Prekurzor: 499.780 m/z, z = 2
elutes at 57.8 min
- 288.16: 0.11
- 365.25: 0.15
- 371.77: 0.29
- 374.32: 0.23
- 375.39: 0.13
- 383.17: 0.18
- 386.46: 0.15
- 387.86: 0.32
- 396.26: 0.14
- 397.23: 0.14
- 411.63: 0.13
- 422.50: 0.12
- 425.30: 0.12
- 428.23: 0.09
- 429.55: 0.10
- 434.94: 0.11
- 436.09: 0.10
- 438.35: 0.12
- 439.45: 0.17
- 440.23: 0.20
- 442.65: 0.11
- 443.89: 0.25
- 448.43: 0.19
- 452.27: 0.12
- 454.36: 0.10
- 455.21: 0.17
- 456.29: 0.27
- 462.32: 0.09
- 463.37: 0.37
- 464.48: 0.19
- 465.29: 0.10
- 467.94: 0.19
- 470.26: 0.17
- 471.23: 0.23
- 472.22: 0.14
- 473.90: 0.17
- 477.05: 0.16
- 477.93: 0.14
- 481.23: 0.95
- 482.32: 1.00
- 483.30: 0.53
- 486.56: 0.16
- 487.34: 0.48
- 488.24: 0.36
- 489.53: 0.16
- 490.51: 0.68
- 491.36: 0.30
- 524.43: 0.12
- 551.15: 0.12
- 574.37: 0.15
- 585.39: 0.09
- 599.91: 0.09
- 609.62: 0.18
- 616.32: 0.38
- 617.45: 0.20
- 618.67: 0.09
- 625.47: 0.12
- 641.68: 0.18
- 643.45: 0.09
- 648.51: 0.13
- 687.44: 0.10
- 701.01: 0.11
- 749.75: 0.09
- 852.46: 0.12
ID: [-17.0265]-QLSAELNIK (firm)
Chemical formula: C44H75N11O15
Calculated monoisotopic mass: 997.5444 Da
Backbone bonds with an ion: 6 of 8
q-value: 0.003
Taxon: Clostridioides difficile
Measured neutral mass: 997.545 Da
Order not fixed by the main ion series: Q1-L2, N7-I8
Ions assigned:
b4-H2O 365.25
y3 374.32
b4 383.17
y7(2+) 387.86
y4 487.34
parent-H2O(2+) 490.51
y5 616.32
y5 iso1 617.45
y6 687.44
b8 852.46

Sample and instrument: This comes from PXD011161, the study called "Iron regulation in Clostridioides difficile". Sampled organism(s): Clostridioides difficile 050-P50-2011. Cells lysed by sonication in urea/thiourea/CHAPS buffer, acetone precipitation, SDS-PAGE with lanes cut into 10 slices, in-gel trypsin digestion; nanoLC (self-packed C18, 80 min acetic acid/acetonitrile gradient) on an Orbitrap Elite. Sample details: material: cells (cytoplasmic proteome); genotype: wild type; treatment: low iron; dose: 0.2 µM iron; time: exponential growth phase; medium: Clostridium difficile minimal medium (CDMM). The peptides result from digestion with trypsin. MS/MS on LTQ Orbitrap Elite, fragmentation by CID. MS2 resolution: low (0.5 m/z tolerance).